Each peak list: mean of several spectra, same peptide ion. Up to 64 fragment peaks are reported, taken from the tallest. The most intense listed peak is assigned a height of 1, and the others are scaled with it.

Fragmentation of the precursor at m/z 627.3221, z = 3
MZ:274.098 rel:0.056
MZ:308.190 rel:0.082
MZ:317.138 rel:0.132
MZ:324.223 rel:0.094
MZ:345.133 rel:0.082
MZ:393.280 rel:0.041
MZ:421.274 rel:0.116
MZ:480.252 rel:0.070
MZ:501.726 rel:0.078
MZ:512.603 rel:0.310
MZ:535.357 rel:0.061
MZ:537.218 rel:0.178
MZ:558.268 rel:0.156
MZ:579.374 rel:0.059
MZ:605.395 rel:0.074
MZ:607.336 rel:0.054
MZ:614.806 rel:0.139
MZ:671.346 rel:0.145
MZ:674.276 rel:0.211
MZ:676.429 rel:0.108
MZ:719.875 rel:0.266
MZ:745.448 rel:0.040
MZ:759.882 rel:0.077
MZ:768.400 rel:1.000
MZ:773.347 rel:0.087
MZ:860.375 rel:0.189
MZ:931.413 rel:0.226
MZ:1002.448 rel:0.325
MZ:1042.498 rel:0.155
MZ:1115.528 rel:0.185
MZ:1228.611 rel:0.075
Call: ASGEPPLLLAASVHC(+57.02)AMR, probability 99%
Modified residues: carbamidomethylation on C15; Monoisotopic mass: 1878.9444 Da; Explained intensity: 83%
Fragment assignments:
768.400 y14²⁺
1002.448 y9
719.875 y13²⁺
931.413 y8
674.276 y5
860.375 y7
1115.528 y10
537.218 y4
558.268 y10²⁺
671.346 y12²⁺
614.806 y11²⁺
317.138 a4
421.274 internal PPLL
324.223 internal PLL
773.347 y6
308.190 internal PPL
345.133 b4
501.726 y9²⁺
759.882 y14-NH3²⁺
1228.611 y11
605.395 internal PPLLLA
579.374 internal PLLLAA
274.098 internal SGE

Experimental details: The sample derives from Zea mays. Acquired with CID fragmentation.